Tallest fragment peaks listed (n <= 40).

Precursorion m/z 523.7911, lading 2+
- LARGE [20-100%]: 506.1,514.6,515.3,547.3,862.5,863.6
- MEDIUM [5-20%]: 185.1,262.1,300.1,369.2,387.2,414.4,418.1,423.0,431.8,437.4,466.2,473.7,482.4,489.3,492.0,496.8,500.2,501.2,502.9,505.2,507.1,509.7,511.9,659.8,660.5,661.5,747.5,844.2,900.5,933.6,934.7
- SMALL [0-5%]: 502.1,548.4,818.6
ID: LADSIETAVK
Assignment confidence: 0.99
PTMs: none
Molecular formula: C45H79N11O17
Matched intensity: 65%
Bond coverage: 7 of 9
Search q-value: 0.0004
Observed mass: 1045.568 Da
Marked peaks: y8 862.5; prec-H2O^2+ 514.6; y5 547.3; y8 isotope 863.6; b2 185.1; y7 747.5; y9 933.6; b5 500.2; y6 660.5; y4 418.1; b3 300.1; b4 387.2; b5-H2O 482.4; b9 900.5; y9 isotope 934.7; y8^2+ 431.8; b4-H2O 369.2; y5 isotope 548.4

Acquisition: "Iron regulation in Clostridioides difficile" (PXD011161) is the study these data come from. The sample analysed here came from Clostridioides difficile 050-P50-2011. Experimental condition: material: cells (cytoplasmic proteome); genotype: wild type; treatment: high iron; dose: 15 µM iron; time: exponential growth phase; medium: Clostridium difficile minimal medium (CDMM). Digestion was done with trypsin. Instrument and fragmentation method: LTQ Orbitrap Elite, CID. The fragment scans are low resolution (about ±0.5 m/z).